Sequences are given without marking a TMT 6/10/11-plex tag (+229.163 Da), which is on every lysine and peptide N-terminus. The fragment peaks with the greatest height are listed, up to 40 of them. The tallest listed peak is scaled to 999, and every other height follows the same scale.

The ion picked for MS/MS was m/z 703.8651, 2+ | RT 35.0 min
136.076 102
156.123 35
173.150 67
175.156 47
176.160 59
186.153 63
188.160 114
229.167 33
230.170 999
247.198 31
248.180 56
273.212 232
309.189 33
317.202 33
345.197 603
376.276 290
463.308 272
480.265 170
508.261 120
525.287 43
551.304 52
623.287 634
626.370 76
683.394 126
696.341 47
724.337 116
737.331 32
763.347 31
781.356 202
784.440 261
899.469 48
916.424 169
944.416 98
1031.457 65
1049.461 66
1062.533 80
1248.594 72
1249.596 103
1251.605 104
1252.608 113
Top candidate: DYDTGYSK
How sure: high
Modifications: only the fixed ones | Elemental formula: C57[13C]8H97N11[15N]2O21 | Precursor mass error: +1.8 ppm | Matched intensity: 77% | Observed mass: 1405.716 Da
Annotated peaks: 136.076 [imm(Y)], 230.170 [cleaved tag], 317.202 [a1], 345.197 [b1], 376.276 [y1], 463.308 [y2], 480.265 [a2], 508.261 [b2], 623.287 [b3], 626.370 [y3], 683.394 [y4], 696.341 [a4], 724.337 [b4], 763.347 [b5-18], 781.356 [b5], 784.440 [y5], 899.469 [y6], 916.424 [a6], 944.416 [b6], 1031.457 [b7], 1062.533 [y7]

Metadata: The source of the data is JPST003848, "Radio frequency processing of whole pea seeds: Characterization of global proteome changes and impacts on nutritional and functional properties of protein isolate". Origin (species): Lathyrus oleraceus subsp. oleraceus. Sample details: material: seed protein isolate. The proteins were cleaved with trypsin. Instrument: Q Exactive; fragmentation: HCD.